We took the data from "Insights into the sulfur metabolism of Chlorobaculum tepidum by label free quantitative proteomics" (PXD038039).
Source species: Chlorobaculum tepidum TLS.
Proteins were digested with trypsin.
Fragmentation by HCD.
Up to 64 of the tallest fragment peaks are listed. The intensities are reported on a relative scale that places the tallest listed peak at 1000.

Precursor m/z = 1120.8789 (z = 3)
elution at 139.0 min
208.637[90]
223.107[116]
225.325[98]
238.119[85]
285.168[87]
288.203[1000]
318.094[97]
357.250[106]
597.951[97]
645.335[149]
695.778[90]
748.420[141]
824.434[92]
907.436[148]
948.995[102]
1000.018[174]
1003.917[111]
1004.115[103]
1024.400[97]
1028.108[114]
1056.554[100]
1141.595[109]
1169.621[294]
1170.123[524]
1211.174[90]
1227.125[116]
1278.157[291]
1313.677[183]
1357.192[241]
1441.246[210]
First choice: YSDDPASATN[Deamidated]GGLITSGSGNPDLEVATLRPDLR
Probability: 0.20
Next best: YSDDPASATNGGLITSGSGN[Deamidated]PDLEVATLRPDLR 0.15
Too few site-determining ions to place the modification firmly.
Peaks accounted for for the first candidate: 223.107 a2, 288.203 y2, 318.094 internal-SDD, 824.434 y15-H2O(2+), 948.995 y18(2+), 1169.621 y23(2+), 1170.123 y23(2+) 13C, 1227.125 y24(2+)